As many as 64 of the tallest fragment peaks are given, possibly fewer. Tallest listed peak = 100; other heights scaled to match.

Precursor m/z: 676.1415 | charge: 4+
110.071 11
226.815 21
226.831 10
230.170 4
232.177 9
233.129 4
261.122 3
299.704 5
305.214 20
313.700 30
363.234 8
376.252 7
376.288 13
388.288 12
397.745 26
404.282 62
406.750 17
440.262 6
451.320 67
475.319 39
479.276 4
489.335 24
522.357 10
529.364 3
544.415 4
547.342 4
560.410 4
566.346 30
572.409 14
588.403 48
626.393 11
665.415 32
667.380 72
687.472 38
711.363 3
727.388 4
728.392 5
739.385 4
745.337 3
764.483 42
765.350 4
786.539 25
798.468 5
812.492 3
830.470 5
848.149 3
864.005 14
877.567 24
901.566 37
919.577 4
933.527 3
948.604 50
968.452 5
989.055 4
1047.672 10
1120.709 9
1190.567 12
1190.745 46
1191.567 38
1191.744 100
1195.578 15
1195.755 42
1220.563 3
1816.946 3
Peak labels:
- immonium H, 110.071
- cleaved tag, 305.214
- b(3)++, 313.700
- b(4)++, 363.234
- b(1), 376.252
- b(5)-H2O++, 397.745
- b(5)++, 406.750
- y(5)-H2O++, 440.262
- y(1), 451.320
- b(6)-H2O++, 479.276
- b(2), 489.335
- y(2), 522.357
- b(3), 626.393
- y(4), 798.468
- b(5), 812.492
- internal-PNK[+304.2071]AD, 830.470
- y(10)++, 864.005
- y(12)++, 989.055
Best hit: [+304.2071]-ALHVSYPNK[+304.2071]ADVEFAK[+304.2071] (prob. 0.99)
Modified residues: a TMTpro tag on the N-terminus, a TMTpro tag on K9 and a TMTpro tag on K16
Precursor error: -1.9 ppm
Explained intensity: 23%
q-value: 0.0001

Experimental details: The sample was obtained from Bdellovibrio bacteriovorus HD100. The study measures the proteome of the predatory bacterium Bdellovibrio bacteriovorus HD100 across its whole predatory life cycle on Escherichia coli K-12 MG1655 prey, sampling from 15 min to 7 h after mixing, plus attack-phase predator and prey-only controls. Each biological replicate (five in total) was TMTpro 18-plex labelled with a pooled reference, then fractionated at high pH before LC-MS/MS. Recorded for this sample: strain: HD100 and K-12 MG1655; material: cell pellet; genotype: wild type; medium: Ca/HEPES buffer. Proteins were subjected to digestion with trypsin. The instrument was Orbitrap Fusion Lumos.